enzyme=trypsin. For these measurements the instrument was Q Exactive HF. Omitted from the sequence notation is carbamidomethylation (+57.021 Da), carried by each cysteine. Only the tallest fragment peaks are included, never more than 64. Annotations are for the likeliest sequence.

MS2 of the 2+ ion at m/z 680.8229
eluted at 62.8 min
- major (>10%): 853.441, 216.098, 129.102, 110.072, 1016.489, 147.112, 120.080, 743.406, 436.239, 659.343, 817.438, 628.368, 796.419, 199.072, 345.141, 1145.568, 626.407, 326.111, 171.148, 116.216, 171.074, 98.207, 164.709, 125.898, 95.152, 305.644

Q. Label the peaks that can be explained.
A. 853.441 (y8); 216.098 (b2); 129.102 (y1-H2O); 147.112 (y1); 120.080 (F immonium); 436.239 (y4); 796.419 (y7); 199.072 (b2-NH3); 345.141 (b3)

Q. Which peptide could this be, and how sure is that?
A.
- TNEYGFNVTSTK [99%]

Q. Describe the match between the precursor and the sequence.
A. The calculated m/z equals 680.8226; accordingly, the error equals +0.4 ppm.

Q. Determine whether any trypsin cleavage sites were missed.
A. No, none.

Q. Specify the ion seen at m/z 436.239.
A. The m/z 436.239 peak is y4, meaning the last 4 residues (TSTK), charge 1+.